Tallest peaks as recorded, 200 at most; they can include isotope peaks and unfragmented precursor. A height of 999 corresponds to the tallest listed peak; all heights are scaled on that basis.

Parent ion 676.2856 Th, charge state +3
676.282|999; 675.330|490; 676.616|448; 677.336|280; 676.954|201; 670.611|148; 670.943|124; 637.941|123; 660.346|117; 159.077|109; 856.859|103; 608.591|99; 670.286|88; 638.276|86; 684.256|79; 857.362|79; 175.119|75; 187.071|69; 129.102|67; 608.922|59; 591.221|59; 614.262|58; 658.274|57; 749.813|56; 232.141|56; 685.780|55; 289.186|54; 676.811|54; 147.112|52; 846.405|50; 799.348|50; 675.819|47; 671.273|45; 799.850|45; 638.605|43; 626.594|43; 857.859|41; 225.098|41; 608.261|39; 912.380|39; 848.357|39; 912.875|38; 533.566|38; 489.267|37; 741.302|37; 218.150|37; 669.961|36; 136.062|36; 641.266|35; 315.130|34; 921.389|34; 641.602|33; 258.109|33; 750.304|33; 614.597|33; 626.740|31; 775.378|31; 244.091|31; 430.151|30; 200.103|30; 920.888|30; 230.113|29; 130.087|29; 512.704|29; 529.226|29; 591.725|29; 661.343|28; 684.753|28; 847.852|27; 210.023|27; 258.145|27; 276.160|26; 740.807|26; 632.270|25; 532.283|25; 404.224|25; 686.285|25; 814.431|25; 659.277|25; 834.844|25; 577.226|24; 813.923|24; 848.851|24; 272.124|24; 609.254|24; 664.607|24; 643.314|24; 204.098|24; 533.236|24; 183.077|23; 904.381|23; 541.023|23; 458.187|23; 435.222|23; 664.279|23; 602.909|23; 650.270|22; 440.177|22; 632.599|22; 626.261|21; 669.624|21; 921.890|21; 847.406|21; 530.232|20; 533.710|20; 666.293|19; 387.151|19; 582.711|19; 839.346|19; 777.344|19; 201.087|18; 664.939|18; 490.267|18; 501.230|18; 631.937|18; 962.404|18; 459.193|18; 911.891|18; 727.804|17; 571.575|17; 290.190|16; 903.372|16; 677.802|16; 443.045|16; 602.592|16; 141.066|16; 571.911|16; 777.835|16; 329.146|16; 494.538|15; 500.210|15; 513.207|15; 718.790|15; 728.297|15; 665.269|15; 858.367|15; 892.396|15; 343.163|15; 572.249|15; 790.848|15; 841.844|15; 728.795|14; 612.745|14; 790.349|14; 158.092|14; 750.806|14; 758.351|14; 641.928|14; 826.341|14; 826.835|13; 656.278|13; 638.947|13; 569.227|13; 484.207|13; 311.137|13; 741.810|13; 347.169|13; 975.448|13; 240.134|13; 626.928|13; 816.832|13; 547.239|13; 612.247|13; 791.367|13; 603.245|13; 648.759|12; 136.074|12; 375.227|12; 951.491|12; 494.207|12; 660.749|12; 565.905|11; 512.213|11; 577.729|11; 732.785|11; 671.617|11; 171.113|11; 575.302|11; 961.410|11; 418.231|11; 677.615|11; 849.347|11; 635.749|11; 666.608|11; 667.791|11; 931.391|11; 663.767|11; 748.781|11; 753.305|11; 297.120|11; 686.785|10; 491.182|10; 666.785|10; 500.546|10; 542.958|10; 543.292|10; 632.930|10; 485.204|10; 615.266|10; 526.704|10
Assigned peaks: 175.119 (y1 +R); 404.224 (y3 +QT); 532.283 (y4 +Q); 660.346 (y5 +Q); 775.378 (y6 +D); 846.405 (y7 +A); 650.270 (y11++); 685.780 (y12++ +A); 749.813 (y13++ +Q); 799.348 (y14++ +V); 856.859 (y15++ +D); 571.575 (y15+++); 920.888 (y16++ +Q); 614.262 (y16+++); 637.941 (y17+++ +A); 187.071 (b2 +DA); 315.130 (b3 +Q); 430.151 (b4 +D); 529.226 (b5 +V); 158.092 (y1-NH3); 643.314 (y5-NH3); 758.351 (y6-NH3); 533.710 (y9-H2O++); 641.266 (y11-H2O++); 740.807 (y13-H2O++); 741.302 (y13-NH3++); 790.349 (y14-H2O++); 847.852 (y15-H2O++); 911.891 (y16-H2O++); 912.380 (y16-NH3++); 297.120 (b3-H2O); 159.077 (a2); 501.230 (a5); 670.286 (p-H2O+++); 670.611 (p-NH3+++); 676.282 (p+++); 343.163 (internal QDV); 500.210 (internal DQQQ); 530.232 (b5 13C); 571.911 (y15+++ 13C); 572.249 (y15+++ 13C2); 614.597 (y16+++ 13C); 638.276 (y17+++ 13C); 638.605 (y17+++ 13C2); 670.943 (p-NH3+++ 13C); 671.273 (p-NH3+++ 13C2); 676.616 (p+++ 13C); 676.954 (p+++ 13C2); 686.285 (y12++ 13C); 686.785 (y12++ 13C2); 741.810 (y13-NH3++ 13C); 790.848 (y14-H2O++ 13C); 799.850 (y14++ 13C); 847.406 (y7 13C); 848.357 (y15-H2O++ 13C); 848.851 (y15-H2O++ 13C2); 849.347 (y15-H2O++ 13C3); 857.362 (y15++ 13C); 857.859 (y15++ 13C2); 858.367 (y15++ 13C3); 912.875 (y16-NH3++ 13C); 921.389 (y16++ 13C); 921.890 (y16++ 13C2)
Putative IDs: {"DAQDVQASQAEADQQQTR plus a calcium ion in place of two protons (+37.947 Da), site not determined": "90%"}
Source protein: Ribosome-binding protein 1 (RRBP1, Q9P2E9)
Position in protein: 971-988
Species: Homo sapiens
Neutral mass: 2025.835 Da

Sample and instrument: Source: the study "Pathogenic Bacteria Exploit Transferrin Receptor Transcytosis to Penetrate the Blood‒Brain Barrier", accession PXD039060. The sample was obtained from Homo sapiens. Sample conditions: strain: HBMEC (human brain microvascular endothelial cells). For digestion, trypsin was used. The fragmentation method was HCD, and the measurements were made on Q Exactive HF.